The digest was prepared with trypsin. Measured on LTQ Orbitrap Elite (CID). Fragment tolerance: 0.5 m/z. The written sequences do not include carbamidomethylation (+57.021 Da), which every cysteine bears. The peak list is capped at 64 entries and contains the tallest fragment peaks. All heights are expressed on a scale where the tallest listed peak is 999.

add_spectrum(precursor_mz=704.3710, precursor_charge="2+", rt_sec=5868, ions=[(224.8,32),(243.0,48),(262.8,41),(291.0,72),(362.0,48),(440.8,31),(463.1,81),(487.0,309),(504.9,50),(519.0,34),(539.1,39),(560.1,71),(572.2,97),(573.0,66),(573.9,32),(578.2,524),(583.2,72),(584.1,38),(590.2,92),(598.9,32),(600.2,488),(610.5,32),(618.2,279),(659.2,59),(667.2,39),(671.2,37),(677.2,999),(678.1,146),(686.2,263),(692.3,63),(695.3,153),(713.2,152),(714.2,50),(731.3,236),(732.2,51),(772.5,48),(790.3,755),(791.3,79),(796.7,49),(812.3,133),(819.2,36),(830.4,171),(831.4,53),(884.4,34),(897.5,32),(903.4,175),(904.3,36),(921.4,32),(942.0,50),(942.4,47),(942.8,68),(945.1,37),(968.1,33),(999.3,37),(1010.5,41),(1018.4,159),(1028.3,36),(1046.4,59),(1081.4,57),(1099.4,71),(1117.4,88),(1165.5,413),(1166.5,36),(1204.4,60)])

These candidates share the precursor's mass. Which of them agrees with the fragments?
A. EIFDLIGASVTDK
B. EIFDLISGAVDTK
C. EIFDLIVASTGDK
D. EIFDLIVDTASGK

(D)
Tally of matched b and y ions: 10 for A, 11 for B, 12 for C and 19 for D.

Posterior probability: 0.99
Assigned peaks: 243.0 = b2+ | 291.0 = y3+ | 463.1 = y5+ | 487.0 = b4-H2O+ | 560.1 = y6-H2O+ | 578.2 = y6+ | 583.2 = y11++ | 590.2 = a5+ | 600.2 = b5-H2O+ | 618.2 = b5+ | 659.2 = y7-H2O+ | 677.2 = y7+ | 678.1 = y7+ M+1 | 695.3 = parent-H2O++ | 713.2 = b6-H2O+ | 714.2 = b6-H2O+ M+1 | 731.3 = b6+ | 732.2 = b6+ M+1 | 790.3 = y8+ | 791.3 = y8+ M+1 | 812.3 = b7-H2O+ | 830.4 = b7+ | 831.4 = b7+ M+1 | 903.4 = y9+ | 904.3 = y9+ M+1 | 1018.4 = y10+ | 1028.3 = b9-H2O+ | 1046.4 = b9+ | 1099.4 = b10-H2O+ | 1117.4 = b10+ | 1165.5 = y11+ | 1166.5 = y11+ M+1 | 1204.4 = b11+